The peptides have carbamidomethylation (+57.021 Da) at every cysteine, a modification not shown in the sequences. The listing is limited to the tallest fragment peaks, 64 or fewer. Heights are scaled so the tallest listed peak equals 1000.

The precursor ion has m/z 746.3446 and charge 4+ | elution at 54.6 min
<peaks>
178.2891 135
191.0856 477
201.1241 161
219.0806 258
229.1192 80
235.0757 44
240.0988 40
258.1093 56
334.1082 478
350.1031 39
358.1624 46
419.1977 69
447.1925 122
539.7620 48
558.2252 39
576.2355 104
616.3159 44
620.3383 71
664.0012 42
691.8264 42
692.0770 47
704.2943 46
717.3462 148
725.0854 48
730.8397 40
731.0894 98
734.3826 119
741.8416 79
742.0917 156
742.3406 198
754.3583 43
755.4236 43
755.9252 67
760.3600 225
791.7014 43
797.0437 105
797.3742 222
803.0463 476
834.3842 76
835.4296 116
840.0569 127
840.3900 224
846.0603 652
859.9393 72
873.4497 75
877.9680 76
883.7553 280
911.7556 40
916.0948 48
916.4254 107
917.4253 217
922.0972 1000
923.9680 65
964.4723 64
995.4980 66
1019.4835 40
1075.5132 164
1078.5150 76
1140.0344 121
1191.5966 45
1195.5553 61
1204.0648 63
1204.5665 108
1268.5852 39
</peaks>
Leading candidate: SMDLEQECE[Methyl]QLREELNETNSETKR 85% or anything else 15%
Modified residues: methylation on E9
Explained intensity: 77%
Bond coverage: 15 of 23
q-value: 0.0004
Protein match: DNA-directed RNA polymerase subunit beta' (rpoC, P0A8T8)
Protein's organism: Escherichia coli
Identified fragments:
* 922.0972 = y22 3+
* 846.0603 = y20 3+
* 334.1082 = b3
* 191.0856 = a2
* 803.0463 = y19 3+
* 883.7553 = y21 3+
* 219.0806 = b2
* 760.3600 = y18 3+
* 742.3406 = prec-NH3 4+ iso1
* 1075.5132 = y17 2+
* 201.1241 = int. DL-CO
* 742.0917 = prec-NH3 4+
* 717.3462 = y17 3+
* 447.1925 = b4
* 1140.0344 = y18 2+
* 734.3826 = y6
* 835.4296 = y7
* 1204.5665 = y19 2+ iso1
* 576.2355 = b5
* 229.1192 = int. DL
* 741.8416 = prec-H2O 4+
* 1078.5150 = y9
* 859.9393 = y14 2+
* 620.3383 = y5
* 419.1977 = a4
* 995.4980 = y16 2+
* 923.9680 = y15 2+
* 964.4723 = y8
* 1204.0648 = y19 2+
* 1195.5553 = y19-NH3 2+
* 258.1093 = int. EQ
* 539.7620 = y9 2+
* 692.0770 = y22 4+ iso1
* 358.1624 = int. DLE
* 704.2943 = b6
* 1191.5966 = y10
* 616.3159 = y15 3+
* 664.0012 = y16 3+
* 691.8264 = y22 4+
* 240.0988 = int. EQ-H2O
* 558.2252 = b5-H2O
* 1268.5852 = y20 2+

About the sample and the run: Species: Escherichia coli. The study examines how the 30S ribosomal subunit is recruited to mRNAs by ribosomal protein bS1 and RNA polymerase, combining cryo-EM, single-molecule fluorescence and whole-cell cross-linking mass spectrometry. These runs are peptide size-exclusion fractions of one cross-linked E. coli sample enriched by RNA polymerase (RpoB) pull-down, each injected once or twice. Experimental condition: fraction: peptide SEC fraction 8. Protein cleavage by trypsin. The fragmentation method was HCD, and the measurements were made on Orbitrap Fusion Lumos.